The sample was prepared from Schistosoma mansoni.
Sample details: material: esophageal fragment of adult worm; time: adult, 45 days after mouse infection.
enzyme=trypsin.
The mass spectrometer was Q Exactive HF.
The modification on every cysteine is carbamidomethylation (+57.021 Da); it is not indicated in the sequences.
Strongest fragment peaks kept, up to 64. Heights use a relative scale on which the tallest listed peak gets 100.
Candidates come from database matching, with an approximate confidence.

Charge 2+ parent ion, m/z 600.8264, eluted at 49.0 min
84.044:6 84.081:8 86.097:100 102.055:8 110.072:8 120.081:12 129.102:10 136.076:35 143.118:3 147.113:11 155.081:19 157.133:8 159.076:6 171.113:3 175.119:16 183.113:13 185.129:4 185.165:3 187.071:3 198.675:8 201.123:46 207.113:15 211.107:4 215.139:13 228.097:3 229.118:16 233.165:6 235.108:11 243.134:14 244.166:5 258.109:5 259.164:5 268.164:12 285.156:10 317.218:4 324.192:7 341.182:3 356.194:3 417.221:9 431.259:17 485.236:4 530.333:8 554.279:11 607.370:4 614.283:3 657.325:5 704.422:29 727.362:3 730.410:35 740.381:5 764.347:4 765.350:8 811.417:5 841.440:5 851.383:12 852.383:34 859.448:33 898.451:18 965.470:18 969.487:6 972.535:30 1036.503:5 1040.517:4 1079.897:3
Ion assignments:
m/z 147.113: y1 +K
m/z 317.218: y3 +AV
m/z 431.259: y4 +N
m/z 530.333: y5 +V
m/z 730.410: y7 +EA
m/z 859.448: y8 +E
m/z 972.535: y9 +L
m/z 229.118: b2 +EV
m/z 129.102: y1-H2O
m/z 841.440: y8-H2O
m/z 211.107: b2-H2O
m/z 324.192: b3-H2O
m/z 102.055: a1
m/z 201.123: a2
m/z 143.118: int(AV-CO)
m/z 171.113: int(AV)
m/z 215.139: int(LE-CO)
m/z 243.134: int(LE)
m/z 285.156: int(AVN)
m/z 356.194: int(AVNA)
m/z 84.044: immonium E-H2O
m/z 84.081: immonium K-NH3
m/z 86.097: immonium L/I
Likeliest peptide: EVLEEAVNAVK (secure, 99%)
Mods: none | Theoretical neutral mass: 1199.6398 Da | Bonds covered: 7 of 10 | Neutral mass: 1199.638 Da | Order not fixed by the main ion series: E1-V2, E5-A6, A9-V10